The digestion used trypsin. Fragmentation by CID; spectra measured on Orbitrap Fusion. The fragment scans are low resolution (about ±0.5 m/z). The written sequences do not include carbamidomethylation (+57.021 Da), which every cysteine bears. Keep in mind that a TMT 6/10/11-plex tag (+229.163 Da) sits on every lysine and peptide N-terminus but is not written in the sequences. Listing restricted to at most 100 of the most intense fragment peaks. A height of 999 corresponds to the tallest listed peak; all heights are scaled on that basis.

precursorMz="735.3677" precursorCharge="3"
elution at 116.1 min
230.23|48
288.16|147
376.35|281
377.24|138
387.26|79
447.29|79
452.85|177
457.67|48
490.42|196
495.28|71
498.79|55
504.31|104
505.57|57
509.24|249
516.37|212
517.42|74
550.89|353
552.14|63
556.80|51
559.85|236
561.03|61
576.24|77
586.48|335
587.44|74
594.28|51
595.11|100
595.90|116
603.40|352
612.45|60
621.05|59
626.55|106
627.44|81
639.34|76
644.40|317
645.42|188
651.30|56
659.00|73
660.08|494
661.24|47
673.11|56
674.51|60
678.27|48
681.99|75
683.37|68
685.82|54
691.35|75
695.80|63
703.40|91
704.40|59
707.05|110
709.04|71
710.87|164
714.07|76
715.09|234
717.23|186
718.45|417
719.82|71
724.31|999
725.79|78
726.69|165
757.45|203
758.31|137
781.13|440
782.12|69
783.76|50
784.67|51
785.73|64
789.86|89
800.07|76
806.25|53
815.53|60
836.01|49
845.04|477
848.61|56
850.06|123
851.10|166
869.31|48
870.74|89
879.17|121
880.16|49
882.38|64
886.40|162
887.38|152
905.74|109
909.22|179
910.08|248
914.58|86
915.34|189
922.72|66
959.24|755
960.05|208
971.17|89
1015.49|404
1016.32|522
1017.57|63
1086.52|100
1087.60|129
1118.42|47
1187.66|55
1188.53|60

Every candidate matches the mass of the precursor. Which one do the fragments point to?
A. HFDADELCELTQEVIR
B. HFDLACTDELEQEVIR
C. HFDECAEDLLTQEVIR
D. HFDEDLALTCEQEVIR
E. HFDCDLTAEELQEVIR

HFDCDLTAEELQEVIR, candidate E.

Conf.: confident, 99%
Peak annotations:
288.16	y2+
387.26	y3+
452.85	b5++
509.24	b6++
516.37	y4+
517.42	y4+ isotope
559.85	b7++
586.48	b8-H2O++
594.28	y10++
644.40	y5+
660.08	b9++
724.31	b10++
757.45	y6+
781.13	b11++
845.04	b12++
886.40	y7+ or b5-H2O+
959.24	b14++
1015.49	y8+ or b15++
1017.57	b6+
1086.52	y9+
1118.42	b7+
1187.66	y10+